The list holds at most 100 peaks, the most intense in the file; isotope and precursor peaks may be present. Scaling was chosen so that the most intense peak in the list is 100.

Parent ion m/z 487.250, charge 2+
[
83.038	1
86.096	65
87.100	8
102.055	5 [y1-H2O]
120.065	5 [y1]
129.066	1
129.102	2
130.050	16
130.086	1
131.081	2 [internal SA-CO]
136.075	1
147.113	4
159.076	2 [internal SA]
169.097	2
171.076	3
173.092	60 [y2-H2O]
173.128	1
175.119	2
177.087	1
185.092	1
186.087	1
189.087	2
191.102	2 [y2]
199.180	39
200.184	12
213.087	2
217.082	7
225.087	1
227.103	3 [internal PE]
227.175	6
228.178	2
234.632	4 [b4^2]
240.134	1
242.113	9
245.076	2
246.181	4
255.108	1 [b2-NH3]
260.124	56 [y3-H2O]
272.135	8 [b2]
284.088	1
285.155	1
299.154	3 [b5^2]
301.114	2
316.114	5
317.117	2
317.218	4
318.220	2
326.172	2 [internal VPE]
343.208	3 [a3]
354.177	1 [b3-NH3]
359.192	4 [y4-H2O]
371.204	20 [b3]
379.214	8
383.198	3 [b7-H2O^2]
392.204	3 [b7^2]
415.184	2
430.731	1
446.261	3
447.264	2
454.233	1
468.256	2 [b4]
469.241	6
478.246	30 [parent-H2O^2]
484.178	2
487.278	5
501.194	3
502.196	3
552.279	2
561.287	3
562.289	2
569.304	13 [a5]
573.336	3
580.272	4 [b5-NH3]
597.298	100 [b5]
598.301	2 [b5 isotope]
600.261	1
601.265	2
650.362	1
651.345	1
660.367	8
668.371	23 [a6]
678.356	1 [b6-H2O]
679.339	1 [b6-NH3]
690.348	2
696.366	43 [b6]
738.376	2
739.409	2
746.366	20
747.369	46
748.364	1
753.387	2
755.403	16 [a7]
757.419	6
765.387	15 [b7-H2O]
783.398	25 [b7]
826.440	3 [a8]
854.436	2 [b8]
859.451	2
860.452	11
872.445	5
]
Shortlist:
1) RDVPEVSAT 99%
Mods: none
Elemental formula: C40H68N12O16
Theoretical neutral mass: 972.4876 Da
Matched intensity: 56%
Backbone bonds with an ion: 7 of 8
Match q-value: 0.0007
Source protein: DEAD-box ATP-dependent RNA helicase 35 (RH35, Q9LU46)
Position in protein: 63-71
Protein's organism: Arabidopsis thaliana
Measured neutral mass: 972.485 Da
Specificity: one end was not made by the enzyme
Order not shown by the fragments: R1-D2

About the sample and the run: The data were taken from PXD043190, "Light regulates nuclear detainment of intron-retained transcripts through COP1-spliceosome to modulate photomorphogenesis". Sample from Arabidopsis thaliana. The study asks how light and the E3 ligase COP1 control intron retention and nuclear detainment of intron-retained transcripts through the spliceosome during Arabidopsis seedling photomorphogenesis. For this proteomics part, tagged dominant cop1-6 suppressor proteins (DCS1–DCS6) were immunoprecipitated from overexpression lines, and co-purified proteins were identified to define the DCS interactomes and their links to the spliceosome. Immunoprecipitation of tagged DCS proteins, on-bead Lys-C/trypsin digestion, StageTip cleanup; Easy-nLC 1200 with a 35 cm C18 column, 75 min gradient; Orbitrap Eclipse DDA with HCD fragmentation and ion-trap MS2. Recorded for this sample: genotype: DCS2 overexpression (YFP tag); treatment: immunoprecipitation bait DCS2 (YFP tag). The protease here was trypsin. Ion dissociation was performed by HCD.